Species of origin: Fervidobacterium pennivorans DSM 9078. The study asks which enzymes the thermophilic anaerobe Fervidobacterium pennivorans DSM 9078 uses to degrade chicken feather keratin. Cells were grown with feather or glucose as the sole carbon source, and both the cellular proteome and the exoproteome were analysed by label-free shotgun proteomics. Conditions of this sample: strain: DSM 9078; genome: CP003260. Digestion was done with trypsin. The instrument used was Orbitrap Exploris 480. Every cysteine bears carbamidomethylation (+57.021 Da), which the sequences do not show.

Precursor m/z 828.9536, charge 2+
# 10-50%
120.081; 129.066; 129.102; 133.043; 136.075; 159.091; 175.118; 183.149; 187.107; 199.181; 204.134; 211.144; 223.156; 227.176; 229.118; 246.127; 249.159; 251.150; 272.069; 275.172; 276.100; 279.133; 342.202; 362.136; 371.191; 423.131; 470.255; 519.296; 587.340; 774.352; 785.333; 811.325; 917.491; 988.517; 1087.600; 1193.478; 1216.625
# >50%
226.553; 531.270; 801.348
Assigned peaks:
* 204.134 = y2 +GK
* 275.172 = y3 +A
* 519.296 = y5 +MI
* 917.491 = y9
* 988.517 = y10 +A
* 1087.600 = y11 +V
* 1216.625 = y12 +E
* 227.176 = b2 +IL
* 342.202 = b3 +D
* 129.102 = y1-H2O
* 187.107 = y2-NH3
* 199.181 = a2
Top candidate: ILDVEVANQGVMIAGK [0.99]
Modified residues: none; Calculated monoisotopic mass: 1655.8916 Da; Mass error: +0.6 ppm; Share of listed intensity explained: 22%; Bond coverage: 9 of 15; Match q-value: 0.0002; From protein: Acetamidase/formamidase (Ferpe_0150, H9U9W0); Location: 81-96; Protein's organism: Fervidobacterium pennivorans